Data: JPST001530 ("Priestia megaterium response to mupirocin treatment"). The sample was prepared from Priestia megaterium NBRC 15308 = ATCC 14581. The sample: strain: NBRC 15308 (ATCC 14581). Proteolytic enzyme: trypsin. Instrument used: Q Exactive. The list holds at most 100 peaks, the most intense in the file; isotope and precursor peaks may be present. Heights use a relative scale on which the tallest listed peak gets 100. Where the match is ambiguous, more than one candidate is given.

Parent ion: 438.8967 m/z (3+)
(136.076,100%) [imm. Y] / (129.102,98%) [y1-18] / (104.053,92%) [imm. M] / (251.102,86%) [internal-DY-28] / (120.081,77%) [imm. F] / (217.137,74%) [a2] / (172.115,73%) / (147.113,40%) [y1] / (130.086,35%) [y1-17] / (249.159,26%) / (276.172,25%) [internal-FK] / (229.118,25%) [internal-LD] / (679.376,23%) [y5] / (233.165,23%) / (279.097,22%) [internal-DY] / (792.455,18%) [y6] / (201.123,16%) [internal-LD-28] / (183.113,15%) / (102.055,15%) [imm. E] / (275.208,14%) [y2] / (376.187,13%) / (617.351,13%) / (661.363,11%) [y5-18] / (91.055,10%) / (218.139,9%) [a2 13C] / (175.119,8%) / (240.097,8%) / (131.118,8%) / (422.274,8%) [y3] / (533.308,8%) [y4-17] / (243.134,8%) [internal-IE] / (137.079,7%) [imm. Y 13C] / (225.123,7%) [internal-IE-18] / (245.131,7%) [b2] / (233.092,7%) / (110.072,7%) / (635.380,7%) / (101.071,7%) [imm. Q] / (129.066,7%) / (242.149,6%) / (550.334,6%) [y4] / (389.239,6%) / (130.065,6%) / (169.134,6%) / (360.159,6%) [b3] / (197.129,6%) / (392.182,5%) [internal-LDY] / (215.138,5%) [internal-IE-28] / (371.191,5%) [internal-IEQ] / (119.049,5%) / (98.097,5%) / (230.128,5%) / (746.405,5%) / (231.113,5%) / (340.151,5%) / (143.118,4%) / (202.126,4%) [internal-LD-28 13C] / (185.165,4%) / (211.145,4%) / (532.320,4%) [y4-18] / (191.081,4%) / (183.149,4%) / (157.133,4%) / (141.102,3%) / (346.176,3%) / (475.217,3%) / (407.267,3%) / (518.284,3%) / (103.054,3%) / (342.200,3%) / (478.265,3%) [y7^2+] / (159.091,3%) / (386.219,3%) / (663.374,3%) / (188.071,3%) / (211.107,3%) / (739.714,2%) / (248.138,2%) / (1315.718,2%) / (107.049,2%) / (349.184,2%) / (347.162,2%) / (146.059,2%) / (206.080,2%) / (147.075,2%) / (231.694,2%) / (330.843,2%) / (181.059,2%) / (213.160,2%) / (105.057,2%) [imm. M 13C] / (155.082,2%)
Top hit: MLDYIEQFKK (confidence 99%)
Mods: none | Error: -0.5 ppm | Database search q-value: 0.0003 | Protein's organism: Priestia megaterium | Measured neutral mass: 1313.668 Da | Order not fixed by the main ion series: M1-L2